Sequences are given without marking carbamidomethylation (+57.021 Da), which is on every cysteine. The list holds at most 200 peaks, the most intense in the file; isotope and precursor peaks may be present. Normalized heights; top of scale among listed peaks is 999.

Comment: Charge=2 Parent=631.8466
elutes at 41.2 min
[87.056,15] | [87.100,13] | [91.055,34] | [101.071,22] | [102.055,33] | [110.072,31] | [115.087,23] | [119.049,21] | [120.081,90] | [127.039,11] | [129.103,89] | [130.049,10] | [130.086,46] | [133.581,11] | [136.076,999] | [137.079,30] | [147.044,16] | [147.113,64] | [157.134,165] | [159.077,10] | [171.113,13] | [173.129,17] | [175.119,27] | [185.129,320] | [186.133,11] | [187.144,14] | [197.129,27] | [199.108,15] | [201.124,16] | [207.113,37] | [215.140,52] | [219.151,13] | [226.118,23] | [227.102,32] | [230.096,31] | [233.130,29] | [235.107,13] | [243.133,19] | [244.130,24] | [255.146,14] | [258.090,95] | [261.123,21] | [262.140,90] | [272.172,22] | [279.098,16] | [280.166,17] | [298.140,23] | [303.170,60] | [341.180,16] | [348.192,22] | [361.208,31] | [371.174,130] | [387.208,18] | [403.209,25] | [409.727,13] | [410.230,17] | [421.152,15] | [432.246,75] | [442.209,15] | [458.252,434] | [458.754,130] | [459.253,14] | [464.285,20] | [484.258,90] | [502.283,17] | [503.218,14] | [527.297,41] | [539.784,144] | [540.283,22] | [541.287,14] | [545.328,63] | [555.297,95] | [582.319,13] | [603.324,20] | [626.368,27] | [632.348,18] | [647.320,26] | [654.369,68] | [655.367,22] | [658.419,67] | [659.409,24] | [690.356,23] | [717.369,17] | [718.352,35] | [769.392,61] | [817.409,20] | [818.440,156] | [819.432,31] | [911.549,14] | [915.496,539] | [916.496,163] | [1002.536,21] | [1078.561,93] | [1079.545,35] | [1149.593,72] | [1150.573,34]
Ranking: {"IAYPCLLAVDK": 0.99}
Modified residues: only the fixed ones | Formula: C58H95N13O16S | Theoretical neutral mass: 1261.6740 Da | Error: +3.6 ppm | Explained intensity: 77% | Protein: Electron transfer flavoprotein small subunit (ANACAC_01351, B0MCQ9) | Taxon: Anaerostipes caccae | Measured neutral mass: 1261.679 Da | Residues whose order the peaks leave open: none
Fragment annotation: 147.113 -> y1 | 262.140 -> y2 | 361.208 -> y3 | 432.246 -> y4 | 545.328 -> y5 | 658.419 -> y6 | 818.440 -> y7 | 409.727 -> y7 2+ | 915.496 -> y8 | 458.252 -> y8 2+ | 1078.561 -> y9 | 539.784 -> y9 2+ | 1149.593 -> y10 | 185.129 -> b2 | 348.192 -> b3 | 129.103 -> y1-H2O | 130.086 -> y1-NH3 | 244.130 -> y2-H2O | 157.134 -> a2 | 171.113 -> internal AV | 207.113 -> internal AY-CO | 230.096 -> internal PC-CO | 233.130 -> internal YP-CO | 235.107 -> internal AY | 258.090 -> internal PC | 261.123 -> internal YP | 371.174 -> internal PCL | 387.208 -> internal CLL | 421.152 -> internal YPC | 484.258 -> internal PCLL | 555.297 -> internal PCLLA | 654.369 -> internal PCLLAV | 136.076 -> imm(Y) | 137.079 -> imm(Y) isotope | 186.133 -> b2 isotope | 458.754 -> y8 2+ isotope | 459.253 -> y8 2+ 2nd isotope | 540.283 -> y9 2+ isotope | 655.367 -> internal PCLLAV isotope | 916.496 -> y8 isotope

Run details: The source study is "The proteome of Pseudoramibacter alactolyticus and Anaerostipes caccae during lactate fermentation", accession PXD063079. Species in the dataset: Anaerostipes caccae and Pseudoramibacter alactolyticus. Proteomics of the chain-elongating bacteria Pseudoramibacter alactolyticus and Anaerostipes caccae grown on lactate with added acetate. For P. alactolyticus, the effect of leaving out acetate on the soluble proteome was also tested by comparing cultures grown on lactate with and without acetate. Recorded for this sample: material: cells; time: mid-exponential phase. The digesting enzyme was trypsin. Measured on Q Exactive (HCD).